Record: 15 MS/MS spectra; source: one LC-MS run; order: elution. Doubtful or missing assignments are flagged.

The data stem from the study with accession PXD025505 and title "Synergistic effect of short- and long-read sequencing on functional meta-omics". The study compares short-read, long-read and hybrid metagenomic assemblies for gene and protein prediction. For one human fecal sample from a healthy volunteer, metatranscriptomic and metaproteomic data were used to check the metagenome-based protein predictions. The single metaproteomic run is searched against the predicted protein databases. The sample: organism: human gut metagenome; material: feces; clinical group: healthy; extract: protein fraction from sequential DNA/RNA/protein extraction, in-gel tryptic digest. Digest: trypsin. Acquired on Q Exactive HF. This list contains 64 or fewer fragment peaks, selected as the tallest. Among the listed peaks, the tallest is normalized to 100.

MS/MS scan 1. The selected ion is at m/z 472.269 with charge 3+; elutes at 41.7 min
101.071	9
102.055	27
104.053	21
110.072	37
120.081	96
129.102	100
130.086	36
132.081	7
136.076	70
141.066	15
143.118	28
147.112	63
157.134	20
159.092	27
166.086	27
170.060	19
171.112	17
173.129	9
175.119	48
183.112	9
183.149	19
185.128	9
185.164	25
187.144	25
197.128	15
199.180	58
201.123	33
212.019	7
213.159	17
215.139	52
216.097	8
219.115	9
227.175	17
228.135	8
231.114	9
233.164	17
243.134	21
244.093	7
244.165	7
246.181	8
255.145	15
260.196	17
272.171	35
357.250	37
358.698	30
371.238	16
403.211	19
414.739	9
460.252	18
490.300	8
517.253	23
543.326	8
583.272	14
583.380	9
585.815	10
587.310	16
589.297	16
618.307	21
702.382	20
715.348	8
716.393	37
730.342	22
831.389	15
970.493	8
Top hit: KIIVEVNTNMPR as its M+1 isotope
Est. probability: 90%
Mods: none | Formula: C61H108N18O18S | Matched intensity: 15%
Identified fragments:
175.119 → y1
272.171 → y2
102.055 → E immonium
517.253 → y4
104.053 → M immonium
618.307 → y5
403.211 → y3
255.145 → y2-NH3
583.380 → b5

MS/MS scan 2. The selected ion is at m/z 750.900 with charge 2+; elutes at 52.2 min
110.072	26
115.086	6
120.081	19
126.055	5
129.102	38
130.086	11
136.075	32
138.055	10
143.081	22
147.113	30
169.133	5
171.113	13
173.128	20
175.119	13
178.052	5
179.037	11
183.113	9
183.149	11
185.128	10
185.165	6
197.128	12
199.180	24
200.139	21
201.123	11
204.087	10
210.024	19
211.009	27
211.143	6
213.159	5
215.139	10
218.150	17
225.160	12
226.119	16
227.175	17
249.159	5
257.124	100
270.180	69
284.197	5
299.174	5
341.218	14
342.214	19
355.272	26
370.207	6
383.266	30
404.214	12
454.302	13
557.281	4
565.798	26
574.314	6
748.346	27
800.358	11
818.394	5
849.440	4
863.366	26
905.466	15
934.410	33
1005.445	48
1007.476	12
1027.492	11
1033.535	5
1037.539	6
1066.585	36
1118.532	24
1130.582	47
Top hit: IGVIIAAN[+0.9840]GATDDAAK
Est. probability: 99%
Mods: deamidation on N8 | Formula: C64H109N17O24 | Matched intensity: 38%
Identified fragments:
270.180 → b3
1005.445 → y11
129.102 → y1-H2O
934.410 → y10
383.266 → b4
147.113 → y1
748.346 → y8
863.366 → y9
355.272 → a4
1118.532 → y12
200.139 → y2-H2O
218.150 → y2
171.113 → b2
404.214 → y4
201.123 → y2-NH3
130.086 → y1-NH3

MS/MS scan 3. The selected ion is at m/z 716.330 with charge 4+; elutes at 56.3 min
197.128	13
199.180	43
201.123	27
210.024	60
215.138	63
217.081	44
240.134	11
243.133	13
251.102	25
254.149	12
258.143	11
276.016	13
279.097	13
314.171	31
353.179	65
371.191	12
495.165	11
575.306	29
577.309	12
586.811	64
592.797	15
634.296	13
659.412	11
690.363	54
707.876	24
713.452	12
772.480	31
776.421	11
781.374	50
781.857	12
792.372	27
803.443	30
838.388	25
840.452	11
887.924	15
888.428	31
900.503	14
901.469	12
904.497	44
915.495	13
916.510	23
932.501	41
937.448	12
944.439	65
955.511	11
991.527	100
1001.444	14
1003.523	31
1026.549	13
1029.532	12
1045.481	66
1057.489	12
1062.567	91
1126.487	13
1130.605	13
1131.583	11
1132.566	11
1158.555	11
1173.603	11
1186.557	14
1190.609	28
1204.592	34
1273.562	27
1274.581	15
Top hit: TDYDLTQHQNVSGQDLTYFDDEKK as its M+2 isotope
Est. probability: 80%
Close rivals: TDYDLTQHQN[+0.9840]VSGQDLTYFDDEKK as its M+1 isotope, probability 5%; other, probability 15%
Either deamidation, or the instrument picked a heavier isotope.
Identified fragments for the first candidate:
1045.481 → y8
944.439 → y7
781.374 → y6
217.081 → b2
634.296 → y5
495.165 → b4
1158.555 → y9

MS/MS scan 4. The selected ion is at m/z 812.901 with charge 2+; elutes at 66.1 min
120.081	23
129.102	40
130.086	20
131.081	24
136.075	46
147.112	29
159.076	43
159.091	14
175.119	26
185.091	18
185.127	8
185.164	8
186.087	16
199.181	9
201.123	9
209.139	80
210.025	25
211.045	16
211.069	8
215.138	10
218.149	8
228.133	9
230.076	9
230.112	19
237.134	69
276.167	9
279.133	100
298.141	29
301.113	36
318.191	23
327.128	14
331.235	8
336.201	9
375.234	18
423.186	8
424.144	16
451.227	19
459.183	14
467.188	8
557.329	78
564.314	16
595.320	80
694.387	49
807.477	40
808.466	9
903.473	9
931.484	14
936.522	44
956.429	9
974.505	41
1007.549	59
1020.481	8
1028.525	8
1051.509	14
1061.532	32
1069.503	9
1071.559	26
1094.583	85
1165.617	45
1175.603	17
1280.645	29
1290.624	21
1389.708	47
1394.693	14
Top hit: SAANDASAELVGYVTR as its M+1 isotope
Est. probability: 99%
Mods: none | Formula: C68H110N20O26 | Matched intensity: 41%
Identified fragments:
1094.583 → y10
595.320 → y5
1007.549 → y9
694.387 → y6
136.075 → Y immonium
1165.617 → y11
936.522 → y8
159.076 → b2
807.477 → y7
301.113 → int. AND
1280.645 → y12
175.119 → y1
131.081 → a2
230.112 → b3
375.234 → y3
327.128 → b4-NH3
459.183 → b5
1394.693 → y13
276.167 → y2

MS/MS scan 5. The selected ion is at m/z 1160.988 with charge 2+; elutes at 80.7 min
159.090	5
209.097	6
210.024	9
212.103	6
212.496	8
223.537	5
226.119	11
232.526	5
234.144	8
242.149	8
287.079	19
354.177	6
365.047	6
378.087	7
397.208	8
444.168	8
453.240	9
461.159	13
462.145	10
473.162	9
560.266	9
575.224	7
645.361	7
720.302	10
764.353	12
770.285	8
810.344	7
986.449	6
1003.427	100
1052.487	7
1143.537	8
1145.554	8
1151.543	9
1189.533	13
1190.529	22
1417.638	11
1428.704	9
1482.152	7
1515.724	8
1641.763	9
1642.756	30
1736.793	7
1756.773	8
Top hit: GC[+57.0215]C[+57.0215]WN[+0.9840]PQGAVSVPWC[+57.0215]YYSK as its M+1 isotope
Est. probability: 50%
Close rivals: GC[+57.0215]C[+57.0215]WNPQ[+0.9840]GAVSVPWC[+57.0215]YYSK as its M+1 isotope, probability 35%; other, probability 15%
Identified fragments for the first candidate:
1003.427 → y7
1642.756 → y14 isotope
1190.529 → y9 isotope
1189.533 → y9
764.353 → y13-NH3++
720.302 → y5
453.240 → int. PQGAV
560.266 → y4
1641.763 → y14
1756.773 → y15
397.208 → y3
234.144 → y2
444.168 → int. PWC[+57.0215]
378.087 → b3
354.177 → int. PQGA
159.090 → W immonium

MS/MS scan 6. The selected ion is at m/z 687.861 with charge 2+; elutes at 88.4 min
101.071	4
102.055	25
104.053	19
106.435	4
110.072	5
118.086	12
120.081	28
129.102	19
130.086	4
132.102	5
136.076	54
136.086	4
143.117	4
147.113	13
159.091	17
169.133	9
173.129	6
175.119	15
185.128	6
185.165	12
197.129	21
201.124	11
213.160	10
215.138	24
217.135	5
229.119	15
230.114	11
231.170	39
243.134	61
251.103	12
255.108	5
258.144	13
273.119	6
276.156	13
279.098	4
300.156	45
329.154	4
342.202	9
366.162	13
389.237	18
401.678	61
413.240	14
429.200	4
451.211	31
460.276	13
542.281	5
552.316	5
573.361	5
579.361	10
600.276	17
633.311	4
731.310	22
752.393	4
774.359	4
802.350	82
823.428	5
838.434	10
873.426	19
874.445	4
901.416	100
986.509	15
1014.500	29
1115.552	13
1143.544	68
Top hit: RGDAAEMAVLELV as its M+1 isotope
Est. probability: 99%
Mods: none | Formula: C58H100N16O20S | Matched intensity: 60%
Identified fragments:
901.416 → b9
802.350 → b8
1143.544 → b11
401.678 → b8++
243.134 → int. LE
231.170 → y2
451.211 → b9++
1014.500 → b10
102.055 → E immonium
215.138 → int. LE-CO
731.310 → b7
873.426 → a9
104.053 → M immonium
600.276 → b6
986.509 → a10
413.240 → int. AVLE
366.162 → b7++
1115.552 → a11
118.086 → y1
213.160 → y2-H2O
342.202 → y3-H2O
329.154 → b3
774.359 → a8

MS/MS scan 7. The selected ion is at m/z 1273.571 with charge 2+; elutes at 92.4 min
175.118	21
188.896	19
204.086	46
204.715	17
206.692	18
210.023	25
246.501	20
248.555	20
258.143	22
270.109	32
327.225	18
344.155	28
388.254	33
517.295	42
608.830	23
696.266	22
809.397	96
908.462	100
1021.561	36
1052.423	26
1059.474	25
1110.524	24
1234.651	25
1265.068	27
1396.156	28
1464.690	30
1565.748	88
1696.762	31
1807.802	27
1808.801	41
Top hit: AYGPDGC[+57.0215]QMTDDAAAIVYEEIQK as its M+1 isotope
Est. probability: 90%
Mods: carbamidomethylation on C7 | Formula: C108H165N27O40S2 | Matched intensity: 59%
Identified fragments:
908.462 → y7
809.397 → y6
1565.748 → y14
517.295 → y4
1808.801 → y16-NH3 isotope
1021.561 → y8
388.254 → y3
1696.762 → y15
1464.690 → y13
1807.802 → y16-NH3
1234.651 → y11
608.830 → y11-H2O++
258.143 → y2-NH3

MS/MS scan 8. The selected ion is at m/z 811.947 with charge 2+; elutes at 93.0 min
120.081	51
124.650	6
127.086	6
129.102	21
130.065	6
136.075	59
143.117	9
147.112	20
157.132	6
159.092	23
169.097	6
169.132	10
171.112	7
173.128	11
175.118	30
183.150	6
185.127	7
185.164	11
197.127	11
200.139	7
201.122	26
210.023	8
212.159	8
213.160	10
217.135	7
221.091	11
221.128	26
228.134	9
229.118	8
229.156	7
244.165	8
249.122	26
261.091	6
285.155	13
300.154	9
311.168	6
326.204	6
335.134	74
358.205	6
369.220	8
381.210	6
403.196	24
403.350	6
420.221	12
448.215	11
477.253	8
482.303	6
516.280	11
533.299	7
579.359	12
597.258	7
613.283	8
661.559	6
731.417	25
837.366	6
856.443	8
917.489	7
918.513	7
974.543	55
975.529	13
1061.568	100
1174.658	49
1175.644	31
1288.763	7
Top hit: YGNLLSGSVGWIISR as its M+1 isotope
Est. probability: 99%
Mods: none | Formula: C74H116N20O21 | Matched intensity: 51%
Identified fragments:
1061.568 → y10
335.134 → b3
136.075 → Y immonium
974.543 → y9
1174.658 → y11
175.118 → y1
201.122 → int. LS
731.417 → y6
159.092 → W immonium
285.155 → int. GNL
420.221 → a4
448.215 → b4
221.091 → b2
173.128 → int. LS-CO
228.134 → int. NL
200.139 → int. NL-CO
358.205 → y3-NH3

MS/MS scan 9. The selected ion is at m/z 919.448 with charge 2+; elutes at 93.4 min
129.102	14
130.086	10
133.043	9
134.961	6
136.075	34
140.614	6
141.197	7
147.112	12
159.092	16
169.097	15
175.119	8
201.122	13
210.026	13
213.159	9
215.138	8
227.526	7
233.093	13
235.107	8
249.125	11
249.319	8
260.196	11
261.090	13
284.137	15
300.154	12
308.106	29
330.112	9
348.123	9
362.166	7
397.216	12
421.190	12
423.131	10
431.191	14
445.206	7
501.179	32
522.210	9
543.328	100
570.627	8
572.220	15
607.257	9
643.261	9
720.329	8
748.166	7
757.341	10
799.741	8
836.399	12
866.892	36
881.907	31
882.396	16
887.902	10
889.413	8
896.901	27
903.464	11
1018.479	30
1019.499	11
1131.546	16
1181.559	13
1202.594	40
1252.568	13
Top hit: VDFC[+57.0215]IALDSTGDPWIK as its M+1 isotope
Est. probability: 99%
Mods: carbamidomethylation on C4 | Formula: C83H125N19O26S | Matched intensity: 36%
Identified fragments:
543.328 → y4
1202.594 → y11
1018.479 → y9
1131.546 → y10
159.092 → W immonium
129.102 → y1-H2O
421.190 → int. FC[+57.0215]I
147.112 → y1
300.154 → int. ALD
903.464 → y8
260.196 → y2
423.131 → int. DFC[+57.0215]
130.086 → y1-NH3
133.043 → C(cam) immonium
522.210 → b4
362.166 → b3

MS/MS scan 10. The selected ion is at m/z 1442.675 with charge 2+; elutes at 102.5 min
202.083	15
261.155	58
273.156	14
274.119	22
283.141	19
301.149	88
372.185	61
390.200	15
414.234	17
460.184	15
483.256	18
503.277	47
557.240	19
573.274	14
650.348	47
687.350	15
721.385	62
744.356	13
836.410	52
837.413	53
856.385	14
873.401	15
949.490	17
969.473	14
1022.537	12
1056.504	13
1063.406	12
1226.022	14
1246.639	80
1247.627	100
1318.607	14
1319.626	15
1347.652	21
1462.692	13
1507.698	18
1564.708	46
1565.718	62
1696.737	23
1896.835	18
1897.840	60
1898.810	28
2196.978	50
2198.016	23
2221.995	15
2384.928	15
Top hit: NSVLC[+57.0215]IGEISNMGC[+57.0215]TPEAIDAFIENK as its M+2 isotope
Est. probability: 85%
Close rivals: NSVLC[+57.0215]IGEISN[+0.9840]MGC[+57.0215]TPEAIDAFIENK as its M+1 isotope, probability 10%
Either deamidation, or the instrument picked a heavier isotope.
Mods: carbamidomethylation on C5 and carbamidomethylation on C14 | Formula: C121H196N32O43S3 | Matched intensity: 75%
Identified fragments for the first candidate:
301.149 → b3
1246.639 → y11
1565.718 → y14 isotope
721.385 → y6
372.185 → y3-H2O
1897.840 → y17 isotope
261.155 → y2
837.413 → y7 isotope
836.410 → y7
650.348 → y5
503.277 → y4
1564.708 → y14
274.119 → int. LC[+57.0215]
1347.652 → y12
283.141 → b3-H2O
557.240 → b5-NH3
1507.698 → y13
1896.835 → y17
949.490 → y8
414.234 → b4
390.200 → y3
460.184 → int. C[+57.0215]IGE
202.083 → b2
687.350 → b6
873.401 → b8
273.156 → a3
969.473 → b9-NH3
1226.022 → y22-H2O++
856.385 → b8-NH3
1318.607 → b12
744.356 → b7
1056.504 → b10-NH3

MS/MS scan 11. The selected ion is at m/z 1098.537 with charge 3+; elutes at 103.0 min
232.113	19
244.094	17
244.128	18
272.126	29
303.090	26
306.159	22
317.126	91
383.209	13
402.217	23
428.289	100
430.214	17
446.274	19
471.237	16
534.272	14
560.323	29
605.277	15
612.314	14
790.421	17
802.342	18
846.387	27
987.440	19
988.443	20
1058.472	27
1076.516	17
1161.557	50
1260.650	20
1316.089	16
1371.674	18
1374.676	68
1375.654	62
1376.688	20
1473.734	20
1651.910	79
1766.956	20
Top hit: LYGNSISQPWVEDGATTVNVDQQVMNWIK as its M+1 isotope
Est. probability: 65%
Close rivals: LYGN[+0.9840]SISQPWVEDGATTVNVDQQVMNWIK, probability 20%; LYGNSISQ[+0.9840]PWVEDGATTVNVDQQVMNWIK, probability 5%
Either deamidation, or the instrument picked a heavier isotope.
Identified fragments for the first candidate:
1374.676 → b12
1161.557 → y9
560.323 → y4
846.387 → b8-NH3
1473.734 → y12
1260.650 → y10
446.274 → y3
430.214 → b4-H2O
790.421 → y6

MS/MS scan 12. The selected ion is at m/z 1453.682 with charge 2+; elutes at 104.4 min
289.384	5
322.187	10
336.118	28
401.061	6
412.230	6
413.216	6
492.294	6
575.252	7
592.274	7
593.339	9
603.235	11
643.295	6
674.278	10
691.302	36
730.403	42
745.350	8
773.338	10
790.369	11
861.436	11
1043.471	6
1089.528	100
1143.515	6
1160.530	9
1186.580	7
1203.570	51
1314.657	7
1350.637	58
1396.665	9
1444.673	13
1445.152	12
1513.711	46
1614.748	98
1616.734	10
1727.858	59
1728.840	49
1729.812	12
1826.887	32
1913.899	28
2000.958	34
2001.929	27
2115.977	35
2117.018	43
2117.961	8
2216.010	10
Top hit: DYGLGNAVDSSVITYFNPMMHTAVFR as its M+1 isotope
Est. probability: 99%
Mods: none | Formula: C130H193N33O39S2 | Matched intensity: 74%
Identified fragments:
1089.528 → y9
1614.748 → y13
1727.858 → y14
1350.637 → y11
1203.570 → y10
1513.711 → y12
730.403 → y6
691.302 → b7
2115.977 → y18
2000.958 → y17
1826.887 → y15
336.118 → b3
1913.899 → b18
1444.673 → precursor-NH3++
790.369 → b8
861.436 → y7
603.235 → b6-NH3
773.338 → b8-NH3
674.278 → b7-NH3
322.187 → y2
1160.530 → b12-H2O
593.339 → y5
492.294 → y4

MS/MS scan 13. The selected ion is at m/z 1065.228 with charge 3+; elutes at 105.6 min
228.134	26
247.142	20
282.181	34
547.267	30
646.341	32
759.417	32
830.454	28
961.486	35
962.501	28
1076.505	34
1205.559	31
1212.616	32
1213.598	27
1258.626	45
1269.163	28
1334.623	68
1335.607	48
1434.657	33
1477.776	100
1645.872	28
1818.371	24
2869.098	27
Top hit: INEGLELGGVREPLPALVEEDMAIVEEAAK as its M+2 isotope
Est. probability: 90%
Mods: none | Formula: C139H231N35O48S | Matched intensity: 61%
Identified fragments:
1477.776 → b14
1334.623 → y12
961.486 → y9
282.181 → int. LPA
1076.505 → y10
759.417 → y7
646.341 → y6
1205.559 → y11
547.267 → y5
1645.872 → b16
830.454 → y8
228.134 → b2

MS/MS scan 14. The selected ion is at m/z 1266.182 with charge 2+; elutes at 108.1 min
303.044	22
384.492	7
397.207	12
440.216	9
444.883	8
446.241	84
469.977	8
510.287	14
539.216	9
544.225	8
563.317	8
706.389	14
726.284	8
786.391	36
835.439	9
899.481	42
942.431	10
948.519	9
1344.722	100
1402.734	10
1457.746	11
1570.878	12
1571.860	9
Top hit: AAQGNNFGTVLIPEGLIEFIPAMK as its M+1 isotope
Est. probability: 90%
Mods: none | Formula: C116H184N28O33S | Matched intensity: 59%
Identified fragments:
1344.722 → y12
446.241 → y4
510.287 → int. PEGLI
706.389 → y6
1570.878 → y14
397.207 → int. IPEG
942.431 → b10-H2O
835.439 → y7
539.216 → b6-NH3
948.519 → y8

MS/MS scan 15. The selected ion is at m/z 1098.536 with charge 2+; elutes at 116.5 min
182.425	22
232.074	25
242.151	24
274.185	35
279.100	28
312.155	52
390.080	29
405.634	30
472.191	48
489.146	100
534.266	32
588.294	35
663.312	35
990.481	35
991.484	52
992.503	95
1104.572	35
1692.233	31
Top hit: unassigned